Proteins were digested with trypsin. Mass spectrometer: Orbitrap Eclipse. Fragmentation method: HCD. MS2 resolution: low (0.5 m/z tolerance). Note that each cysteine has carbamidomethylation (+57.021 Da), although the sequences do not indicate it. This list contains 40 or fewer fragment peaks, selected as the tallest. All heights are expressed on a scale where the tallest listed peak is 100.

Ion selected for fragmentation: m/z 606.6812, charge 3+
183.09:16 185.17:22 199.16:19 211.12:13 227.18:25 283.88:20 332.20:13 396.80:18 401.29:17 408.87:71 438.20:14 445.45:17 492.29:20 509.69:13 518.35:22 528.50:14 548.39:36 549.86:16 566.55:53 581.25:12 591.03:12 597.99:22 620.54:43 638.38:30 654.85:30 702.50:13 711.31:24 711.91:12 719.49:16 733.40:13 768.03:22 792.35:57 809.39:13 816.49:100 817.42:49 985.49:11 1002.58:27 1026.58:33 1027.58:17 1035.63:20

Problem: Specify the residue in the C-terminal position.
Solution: Arginine (R).

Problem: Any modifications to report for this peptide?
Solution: Nope.

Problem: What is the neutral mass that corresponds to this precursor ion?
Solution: Taking the proton mass 1.00728 off the m/z and then multiplying by 3 gives 1817.022 Da.

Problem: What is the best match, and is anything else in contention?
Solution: PLVQQPEPLPVQVAFR, probability 99%

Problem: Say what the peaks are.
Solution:
mz,ion
183.09,a2
211.12,b2
283.88,b5++
332.20,b6++
408.87,y7++
438.20,b4
445.45,b8++
492.29,y4
548.39,b5-H2O
591.03,b11-H2O++
620.54,y5
654.85,b12-H2O++
702.50,y6-NH3
719.49,y6
792.35,b7
816.49,y7
817.42,y7 isotope
1002.58,b9
1026.58,y9
1027.58,y9 isotope

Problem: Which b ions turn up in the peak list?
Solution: b2, b4, b5, b6, b7, b8 and b9.

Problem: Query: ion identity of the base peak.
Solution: That peak, m/z 816.49, is y7: the last 7 residues (PVQVAFR), charge 1+.

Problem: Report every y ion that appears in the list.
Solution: y4, y5, y6, y7 and y9.